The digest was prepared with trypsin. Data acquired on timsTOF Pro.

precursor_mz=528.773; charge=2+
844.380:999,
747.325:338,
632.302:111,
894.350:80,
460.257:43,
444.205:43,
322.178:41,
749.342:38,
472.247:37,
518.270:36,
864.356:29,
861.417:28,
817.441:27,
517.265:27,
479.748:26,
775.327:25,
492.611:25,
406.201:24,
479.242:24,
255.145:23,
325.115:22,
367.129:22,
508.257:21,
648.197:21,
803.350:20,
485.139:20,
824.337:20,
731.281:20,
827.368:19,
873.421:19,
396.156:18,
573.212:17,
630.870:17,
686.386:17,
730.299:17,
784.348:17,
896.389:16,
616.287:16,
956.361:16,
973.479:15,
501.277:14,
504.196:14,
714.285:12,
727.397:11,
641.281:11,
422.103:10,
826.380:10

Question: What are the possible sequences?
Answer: VIPDDGTSPR
Confidence: 99%

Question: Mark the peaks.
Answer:
* 844.38 = y8
* 747.33 = y7
* 632.30 = y6
* 460.26 = y4
* 517.27 = y5
* 479.75 = y9 2+ isotope
* 479.24 = y9 2+
* 255.15 = y2-NH3
* 827.37 = y8-NH3
* 573.21 = internal PDDGTS
* 730.30 = y7-NH3
* 826.38 = y8-H2O